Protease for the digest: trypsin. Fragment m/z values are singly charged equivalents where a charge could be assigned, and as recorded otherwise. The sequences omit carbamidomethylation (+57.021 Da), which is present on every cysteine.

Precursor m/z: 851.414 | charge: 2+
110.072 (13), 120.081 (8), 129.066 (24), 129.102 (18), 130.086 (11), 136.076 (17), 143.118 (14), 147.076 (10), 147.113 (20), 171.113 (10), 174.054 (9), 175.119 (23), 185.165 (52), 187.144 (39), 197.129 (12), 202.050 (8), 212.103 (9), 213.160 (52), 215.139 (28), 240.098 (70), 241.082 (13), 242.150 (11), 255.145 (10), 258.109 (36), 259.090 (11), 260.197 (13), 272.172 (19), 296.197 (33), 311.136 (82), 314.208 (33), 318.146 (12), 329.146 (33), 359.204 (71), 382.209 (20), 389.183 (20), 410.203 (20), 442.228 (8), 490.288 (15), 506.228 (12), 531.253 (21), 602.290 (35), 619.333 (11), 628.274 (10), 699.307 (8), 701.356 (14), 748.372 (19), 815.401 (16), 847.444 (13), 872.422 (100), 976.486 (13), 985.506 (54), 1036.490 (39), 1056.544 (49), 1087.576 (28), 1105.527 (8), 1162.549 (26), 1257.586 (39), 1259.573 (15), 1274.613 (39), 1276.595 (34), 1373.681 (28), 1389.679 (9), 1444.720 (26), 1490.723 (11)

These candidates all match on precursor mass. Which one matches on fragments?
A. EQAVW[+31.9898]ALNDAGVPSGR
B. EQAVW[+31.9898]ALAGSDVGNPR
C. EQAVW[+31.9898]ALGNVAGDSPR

Option C: EQAVW[+31.9898]ALGNVAGDSPR.

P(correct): 90%
Peak assignments: y9 = 872.422; b3-H2O = 311.136; y3 = 359.204; b2-H2O = 240.098; y10 = 985.506; y11 = 1056.544; y12-NH3 = 1257.586; y12 = 1274.613; b2 = 258.109; y6 = 602.290; b3 = 329.146; y13 = 1373.681; y14 = 1444.720; int AG = 129.066; y1 = 175.119; y5 = 531.253; int AVW[+31.9898] = 389.183; b4-H2O = 410.203; y2 = 272.172; y8 = 815.401; int AV-CO = 143.118; y7 = 701.356; b2-NH3 = 241.082; int VW[+31.9898] = 318.146; int ALG = 242.150; y2-NH3 = 255.145; int AV = 171.113; b5-H2O = 628.274; b6-H2O = 699.307